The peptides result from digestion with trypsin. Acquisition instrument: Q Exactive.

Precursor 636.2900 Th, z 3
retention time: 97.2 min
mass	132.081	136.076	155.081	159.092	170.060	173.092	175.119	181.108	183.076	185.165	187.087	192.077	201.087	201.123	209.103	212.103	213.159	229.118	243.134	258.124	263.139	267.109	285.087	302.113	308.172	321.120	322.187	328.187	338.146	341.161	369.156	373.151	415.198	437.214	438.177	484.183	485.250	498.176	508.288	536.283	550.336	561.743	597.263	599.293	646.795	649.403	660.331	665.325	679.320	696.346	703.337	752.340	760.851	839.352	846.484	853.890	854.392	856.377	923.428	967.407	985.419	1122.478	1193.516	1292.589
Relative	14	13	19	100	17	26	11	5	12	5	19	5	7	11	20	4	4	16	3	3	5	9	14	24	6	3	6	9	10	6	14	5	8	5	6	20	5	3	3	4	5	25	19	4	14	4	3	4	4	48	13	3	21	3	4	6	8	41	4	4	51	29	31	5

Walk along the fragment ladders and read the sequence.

The neutral mass calculated from the precursor m/z 636.2900 and charge 3+ is 1905.848 Da.

y series, read from the C-terminus, beginning at water plus a proton (19.018):
y1 175.119: +156.101 = R
y2 322.187: +147.068 = F
y3 485.250: +163.063 = Y
y4 599.293: +114.043 = N
y5 696.346: +97.053 = P
y6 856.377: +160.031 = C(+57.02)
y7 985.419: +129.042 = E
y8 1122.478: +137.059 = H
y9 1193.516: +71.038 = A
y10 1292.589: +99.073 = V
How far from the last y ion to MH+? 614.27 = a gap that this step does not resolve

Together the steps give {614.27}VAHEC(cam)PNYFR, with each open stretch written as its mass.

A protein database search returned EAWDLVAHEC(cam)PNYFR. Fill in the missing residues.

Gap 614.27 -> EAWDL (614.270)
Its calculated mass is 1905.847 Da, and the precursor gives 1905.848.

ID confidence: 99%
Peak annotations: 136.076 is imm(Y), 159.092 is imm(W), 173.092 is a2, 175.119 is y1, 181.108 is AH-CO internal, 183.076 is b2-H2O, 185.165 is LV-CO internal, 201.087 is b2, 201.123 is DL-CO internal, 209.103 is AH internal, 212.103 is PN internal, 213.159 is LV internal, 229.118 is DL internal, 258.124 is AW internal, 267.109 is HE internal, 302.113 is WD internal, 308.172 is VAH internal, 322.187 is y2, 328.187 is DLV internal, 338.146 is AHE internal, 369.156 is b3-H2O, 373.151 is AWD internal, 415.198 is WDL internal, 437.214 is VAHE internal, 484.183 is b4-H2O, 485.250 is y3, 498.176 is AHEC(cam) internal, 561.743 is y8++, 597.263 is y9++, 599.293 is y4, 646.795 is y10++, 679.320 is y5-NH3, 696.346 is y5, 703.337 is y11++, 752.340 is y12-NH3++, 760.851 is y12++, 839.352 is y6-NH3, 853.890 is y13++, 854.392 is y13++ 13C, 856.377 is y6, 967.407 is y7-H2O, 985.419 is y7, 1122.478 is y8, 1193.516 is y9, 1292.589 is y10